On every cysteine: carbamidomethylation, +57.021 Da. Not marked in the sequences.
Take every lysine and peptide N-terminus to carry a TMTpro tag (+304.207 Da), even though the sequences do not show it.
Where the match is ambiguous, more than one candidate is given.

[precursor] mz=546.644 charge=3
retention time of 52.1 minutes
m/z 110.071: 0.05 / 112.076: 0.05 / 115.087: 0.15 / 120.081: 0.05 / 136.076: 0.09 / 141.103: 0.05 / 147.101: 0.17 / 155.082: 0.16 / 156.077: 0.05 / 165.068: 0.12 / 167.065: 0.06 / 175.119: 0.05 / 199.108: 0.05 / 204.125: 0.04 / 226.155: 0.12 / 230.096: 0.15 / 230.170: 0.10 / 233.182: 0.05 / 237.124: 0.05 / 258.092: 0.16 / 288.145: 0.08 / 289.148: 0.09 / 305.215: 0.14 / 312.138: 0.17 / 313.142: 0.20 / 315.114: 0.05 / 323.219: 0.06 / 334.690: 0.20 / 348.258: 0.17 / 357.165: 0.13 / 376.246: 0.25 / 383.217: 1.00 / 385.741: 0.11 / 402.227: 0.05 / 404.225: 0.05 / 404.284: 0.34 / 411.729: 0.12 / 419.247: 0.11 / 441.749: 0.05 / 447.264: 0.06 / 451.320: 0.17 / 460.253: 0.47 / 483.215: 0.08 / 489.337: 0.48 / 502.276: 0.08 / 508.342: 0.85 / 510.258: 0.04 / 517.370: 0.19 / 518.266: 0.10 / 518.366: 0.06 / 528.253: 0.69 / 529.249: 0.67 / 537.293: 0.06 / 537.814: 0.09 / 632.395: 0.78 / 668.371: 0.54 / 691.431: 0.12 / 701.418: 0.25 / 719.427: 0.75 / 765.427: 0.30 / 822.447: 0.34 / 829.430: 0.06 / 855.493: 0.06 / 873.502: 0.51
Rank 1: VLDSPGPCGK
Confidence in the match: near certain, 99%
PTMs: only the fixed ones | Calculated monoisotopic mass: 1636.9104 Da | Explained intensity: 60% | Cleavages seen: 9 of 9 | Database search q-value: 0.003 | Protein's organism: Homo sapiens | Precursor neutral mass: 1636.910 Da | Residues whose order the peaks leave open: none
Ion assignments:
ion	m/z
internal-PG	155.082
internal-PC-CO	230.096
internal-PC	258.092
whole tag	305.215
internal-GPC	315.114
y3^2	334.690
y4^2	383.217
b1	404.284
y5^2	411.729
y1	451.320
y6^2	460.253
y2	508.342
b2	517.370
b2 13C	518.366
b3	632.395
y3	668.371
a4	691.431
b4-H2O	701.418
b4	719.427
y4	765.427
y5	822.447
b6-H2O	855.493
b6	873.502

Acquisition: The sample was taken from Homo sapiens. Peptides were generated by digestion with trypsin. Acquisition: HCD on Orbitrap Exploris 480.